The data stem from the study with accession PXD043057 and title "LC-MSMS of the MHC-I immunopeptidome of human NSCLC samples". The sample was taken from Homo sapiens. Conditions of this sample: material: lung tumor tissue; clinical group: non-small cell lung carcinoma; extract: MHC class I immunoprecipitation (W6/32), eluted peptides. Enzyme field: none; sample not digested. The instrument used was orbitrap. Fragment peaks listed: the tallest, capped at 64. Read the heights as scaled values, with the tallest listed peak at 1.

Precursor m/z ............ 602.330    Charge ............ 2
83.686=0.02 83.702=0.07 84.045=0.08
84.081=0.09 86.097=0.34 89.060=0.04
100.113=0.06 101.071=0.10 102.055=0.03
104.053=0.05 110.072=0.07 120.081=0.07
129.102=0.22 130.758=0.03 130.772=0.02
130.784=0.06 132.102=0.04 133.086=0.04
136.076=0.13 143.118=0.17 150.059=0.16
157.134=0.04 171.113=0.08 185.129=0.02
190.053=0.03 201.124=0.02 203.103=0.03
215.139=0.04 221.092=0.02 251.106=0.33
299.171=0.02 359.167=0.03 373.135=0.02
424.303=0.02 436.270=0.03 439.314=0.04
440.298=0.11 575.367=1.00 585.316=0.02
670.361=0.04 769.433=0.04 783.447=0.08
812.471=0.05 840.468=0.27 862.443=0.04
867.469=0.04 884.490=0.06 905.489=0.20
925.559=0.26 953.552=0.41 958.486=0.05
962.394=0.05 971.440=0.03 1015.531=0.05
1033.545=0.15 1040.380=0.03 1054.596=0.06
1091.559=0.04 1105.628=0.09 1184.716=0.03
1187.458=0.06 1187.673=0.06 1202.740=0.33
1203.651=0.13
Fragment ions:
84.045 → imm Q-NH3
86.097 → imm L/I
101.071 → imm Q
104.053 → imm M
143.118 → a2
150.059 → y1
171.113 → b2
251.106 → y2
299.171 → b3
769.433 → b8
812.471 → a9
840.468 → b9
905.489 → y9
925.559 → a10
953.552 → b10
1015.531 → y10-H2O
1033.545 → y10
1054.596 → b11
1203.651 → precursor
Best match: AVQGGRLSAITM
Confidence: very high, 99%
PTMs: none; Explained intensity: 46%; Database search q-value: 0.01; Source protein: Protein polybromo-1 (PBRM1, Q86U86); Location: 336-347; Observed mass: 1202.645 Da